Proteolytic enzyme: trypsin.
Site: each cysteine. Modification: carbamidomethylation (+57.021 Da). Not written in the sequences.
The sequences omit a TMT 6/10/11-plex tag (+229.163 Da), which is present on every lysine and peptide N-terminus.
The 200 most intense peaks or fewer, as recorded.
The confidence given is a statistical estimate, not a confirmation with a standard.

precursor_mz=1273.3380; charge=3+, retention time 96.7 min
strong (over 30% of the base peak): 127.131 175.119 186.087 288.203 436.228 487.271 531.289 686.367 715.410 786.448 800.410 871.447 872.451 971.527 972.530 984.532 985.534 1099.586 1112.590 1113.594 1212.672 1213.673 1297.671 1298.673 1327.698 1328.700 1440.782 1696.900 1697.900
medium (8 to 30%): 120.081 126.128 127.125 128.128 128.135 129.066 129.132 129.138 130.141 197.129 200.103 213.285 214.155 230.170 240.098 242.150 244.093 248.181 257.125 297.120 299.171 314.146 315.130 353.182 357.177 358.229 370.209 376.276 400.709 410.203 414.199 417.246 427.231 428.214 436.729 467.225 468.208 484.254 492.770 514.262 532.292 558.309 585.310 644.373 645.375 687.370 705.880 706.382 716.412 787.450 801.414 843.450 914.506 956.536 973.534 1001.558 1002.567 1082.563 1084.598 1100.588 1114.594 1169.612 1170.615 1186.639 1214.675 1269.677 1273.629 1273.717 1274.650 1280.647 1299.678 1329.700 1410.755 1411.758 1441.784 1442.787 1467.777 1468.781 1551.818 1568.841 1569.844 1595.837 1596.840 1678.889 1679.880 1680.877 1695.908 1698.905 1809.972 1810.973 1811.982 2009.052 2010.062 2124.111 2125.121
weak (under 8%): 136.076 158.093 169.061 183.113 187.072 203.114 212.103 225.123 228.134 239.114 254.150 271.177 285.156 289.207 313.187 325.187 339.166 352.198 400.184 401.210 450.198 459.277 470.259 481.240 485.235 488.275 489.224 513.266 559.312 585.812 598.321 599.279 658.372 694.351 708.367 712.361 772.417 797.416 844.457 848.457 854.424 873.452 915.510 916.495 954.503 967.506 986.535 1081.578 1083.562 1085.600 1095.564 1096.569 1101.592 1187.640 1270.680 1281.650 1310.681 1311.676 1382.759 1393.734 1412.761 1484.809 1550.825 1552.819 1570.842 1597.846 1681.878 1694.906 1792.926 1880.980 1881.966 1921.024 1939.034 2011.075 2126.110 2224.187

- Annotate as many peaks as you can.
  175.119 is y1 | 288.203 is y2 | 417.246 is y3 | 531.289 is y4 | 644.373 is y5 | 715.410 is y6 | 786.448 is y7 | 914.506 is y8 | 971.527 is y9 | 1099.586 is y10 | 1212.672 is y11 | 1327.698 is y12 | 1440.782 is y13 | 1568.841 is y14 | 1696.900 is y15 | 1809.972 is y16 | 2124.111 is y19 | 358.229 is b1 | 487.271 is b2 | 558.309 is b3 | 686.367 is b4 | 800.410 is b5 | 871.447 is b6 | 984.532 is b7 | 1112.590 is b8 | 1169.612 is b9 | 1297.671 is b10 | 1410.755 is b11 | 1467.777 is b12 | 1595.837 is b13 | 1694.906 is b14 | 1880.980 is b16 | 158.093 is y1-NH3 | 271.177 is y2-NH3 | 514.262 is y4-NH3 | 954.503 is y9-NH3 | 1081.578 is y10-H2O | 1082.563 is y10-NH3 | 598.321 is y11-NH3++ | 1310.681 is y12-NH3 | 1550.825 is y14-H2O | 1551.818 is y14-NH3 | 1678.889 is y15-H2O | 1679.880 is y15-NH3 | 1921.024 is y17-NH3 | 854.424 is b6-NH3 | 967.506 is b7-NH3 | 1095.564 is b8-NH3 | 1280.647 is b10-NH3 | 1393.734 is b11-NH3 | 459.277 is a2 | 658.372 is a4 | 772.417 is a5 | 843.450 is a6 | 956.536 is a7 | 1084.598 is a8 | 1269.677 is a10 | 1382.759 is a11 | 186.087 is internal NA | 187.072 is internal DA | 200.103 is internal AQ | 214.155 is internal LQ-CO | 228.134 is internal QV | 242.150 is internal LQ | 244.093 is internal NE | 257.125 is internal QQ | 285.156 is internal GQV | 299.171 is internal NAL | 313.187 is internal ALQ | 314.146 is internal AQN | 315.130 is internal DAQ | 357.177 is internal QLD | 370.209 is internal QIQ | 400.184 is internal GQVD | 414.199 is internal QVDA | 427.231 is internal QNAL | 428.214 is internal DAQI | 470.259 is internal QLDL | 485.235 is internal QQLD | 230.170 is intact tag | 126.128 is tag reporter | 127.125 is tag reporter | 127.131 is tag reporter | 128.128 is tag reporter | 128.135 is tag reporter | 129.132 is tag reporter | 129.138 is tag reporter | 130.141 is tag reporter | 289.207 is y2 isotope | 488.275 is b2 isotope | 532.292 is y4 isotope | 559.312 is b3 isotope | 645.375 is y5 isotope | 687.370 is b4 isotope | 716.412 is y6 isotope | 787.450 is y7 isotope | 801.414 is b5 isotope | 844.457 is a6 isotope | 872.451 is b6 isotope | 873.452 is b6 2nd isotope | 915.510 is y8 isotope | 972.530 is y9 isotope | 973.534 is y9 2nd isotope | 985.534 is b7 isotope | 986.535 is b7 2nd isotope | 1083.562 is y10-NH3 isotope | 1085.600 is a8 isotope | 1096.569 is b8-NH3 isotope | 1100.588 is y10 isotope | 1101.592 is y10 2nd isotope | 1113.594 is b8 isotope | 1114.594 is b8 2nd isotope | 1170.615 is b9 isotope | 1213.673 is y11 isotope | 1214.675 is y11 2nd isotope | 1270.680 is a10 isotope | 1281.650 is b10-NH3 isotope | 1298.673 is b10 isotope | 1299.678 is b10 2nd isotope | 1311.676 is y12-NH3 isotope | 1328.700 is y12 isotope | 1329.700 is y12 2nd isotope | 1411.758 is b11 isotope | 1412.761 is b11 2nd isotope | 1441.784 is y13 isotope | 1442.787 is y13 2nd isotope | 1468.781 is b12 isotope | 1552.819 is y14-NH3 isotope | 1569.844 is y14 isotope | 1570.842 is y14 2nd isotope | 1596.840 is b13 isotope | 1597.846 is b13 2nd isotope | 1680.877 is y15-NH3 isotope | 1681.878 is y15-NH3 2nd isotope | 1695.908 is b14 isotope | 1697.900 is y15 isotope | 1698.905 is y15 2nd isotope | 1810.973 is y16 isotope | 1811.982 is y16 2nd isotope | 2125.121 is y19 isotope | 2126.110 is y19 2nd isotope

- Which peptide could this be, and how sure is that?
  1. QEAQNALQGQLGQVDAQIQQLDLQGQAAINEIR	99%

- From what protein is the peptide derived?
  YlqD protein (Synpcc7942_0919, Q31PS0), residues 25 to 57; the same sequence is also encoded elsewhere (other genes: 1).

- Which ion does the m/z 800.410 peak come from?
  Ion b5 is the peak at m/z 800.410: the first 5 residues (QEAQN), charge 1+.